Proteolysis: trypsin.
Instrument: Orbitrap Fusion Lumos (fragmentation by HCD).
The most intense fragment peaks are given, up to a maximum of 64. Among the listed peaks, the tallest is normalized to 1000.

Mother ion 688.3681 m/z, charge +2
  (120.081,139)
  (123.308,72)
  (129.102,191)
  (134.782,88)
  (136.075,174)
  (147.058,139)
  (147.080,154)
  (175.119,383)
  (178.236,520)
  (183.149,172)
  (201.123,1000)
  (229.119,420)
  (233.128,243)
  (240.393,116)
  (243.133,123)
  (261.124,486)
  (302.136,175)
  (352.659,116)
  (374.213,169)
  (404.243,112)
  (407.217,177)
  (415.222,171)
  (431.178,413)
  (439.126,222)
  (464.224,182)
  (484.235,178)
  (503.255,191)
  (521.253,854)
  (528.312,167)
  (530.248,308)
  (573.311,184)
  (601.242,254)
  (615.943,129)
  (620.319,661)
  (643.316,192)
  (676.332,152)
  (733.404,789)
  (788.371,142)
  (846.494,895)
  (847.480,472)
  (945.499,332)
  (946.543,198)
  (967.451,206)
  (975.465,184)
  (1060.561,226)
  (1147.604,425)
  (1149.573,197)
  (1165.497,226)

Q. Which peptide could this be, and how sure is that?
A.
* DISDVLLVGGMTR	0.99

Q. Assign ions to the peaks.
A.
175.119 y1
464.224 y4
521.253 y5
620.319 y6
733.404 y7
846.494 y8
1060.561 y10
1147.604 y11
229.119 b2
431.178 b4
530.248 b5
201.123 a2
302.136 int SDV
415.222 int ISDV